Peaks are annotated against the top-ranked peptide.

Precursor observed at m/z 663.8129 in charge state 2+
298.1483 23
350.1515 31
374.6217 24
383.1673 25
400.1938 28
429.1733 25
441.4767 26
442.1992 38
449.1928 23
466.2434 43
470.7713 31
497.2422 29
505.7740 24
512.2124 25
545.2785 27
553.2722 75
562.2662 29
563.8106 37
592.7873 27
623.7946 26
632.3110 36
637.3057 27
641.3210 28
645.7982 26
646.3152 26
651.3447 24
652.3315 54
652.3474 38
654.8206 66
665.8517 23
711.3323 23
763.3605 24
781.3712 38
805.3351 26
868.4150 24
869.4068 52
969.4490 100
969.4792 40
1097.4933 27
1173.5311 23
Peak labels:
553.2722 y4
652.3315 y5 +V
781.3712 y6 +E
868.4150 y7 +S
969.4490 y8 +T
1097.4933 y9 +Q
763.3605 y6-18
442.1992 b4-17
Proposed sequence: QTQTSEVYD(+57.02)AK
Probability correct: 70%
Alternatives: something unlisted, probability 30%
Neutral mass: 1325.611 Da

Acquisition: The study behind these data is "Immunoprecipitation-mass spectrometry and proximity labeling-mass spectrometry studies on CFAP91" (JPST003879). The material is from Mus musculus. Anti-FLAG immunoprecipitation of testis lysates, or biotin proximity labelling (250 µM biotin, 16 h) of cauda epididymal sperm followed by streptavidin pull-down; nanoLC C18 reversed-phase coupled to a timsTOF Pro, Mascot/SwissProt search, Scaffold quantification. Sample details: method: nanoLC-MS/MS, timsTOF Pro. Digestion: trypsin.